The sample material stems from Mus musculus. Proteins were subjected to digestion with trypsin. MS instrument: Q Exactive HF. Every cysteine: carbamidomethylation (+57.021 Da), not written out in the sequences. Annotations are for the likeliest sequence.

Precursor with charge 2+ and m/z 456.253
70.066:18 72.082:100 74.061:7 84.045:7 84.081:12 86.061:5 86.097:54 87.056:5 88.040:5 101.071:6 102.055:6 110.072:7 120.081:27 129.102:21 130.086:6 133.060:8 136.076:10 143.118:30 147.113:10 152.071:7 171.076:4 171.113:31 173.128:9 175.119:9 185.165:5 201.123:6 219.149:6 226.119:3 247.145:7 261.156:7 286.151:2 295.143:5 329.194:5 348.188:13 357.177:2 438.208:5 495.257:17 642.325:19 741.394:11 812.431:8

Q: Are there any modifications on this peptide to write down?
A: No, none to report.

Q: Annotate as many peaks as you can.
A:
| m/z | ion |
|---|---|
| 147.11 | y1 +K |
| 261.16 | y2 +N |
| 348.19 | y3 +S |
| 495.26 | y4 +F |
| 642.33 | y5 +F |
| 741.39 | y6 +V |
| 812.43 | y7 +A |
| 171.11 | b2 +VA |
| 129.10 | y1-H2O |
| 130.09 | y1-NH3 |
| 143.12 | a2 |
| 219.15 | internal VF-CO |
| 247.15 | internal VF |
| 295.14 | internal FF |
| 72.08 | immonium V |
| 84.08 | immonium K-NH3 |
| 87.06 | immonium N |
| 120.08 | immonium F |

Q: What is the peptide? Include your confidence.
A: VAVFFSNK, probability 99%

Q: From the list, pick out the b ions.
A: b2.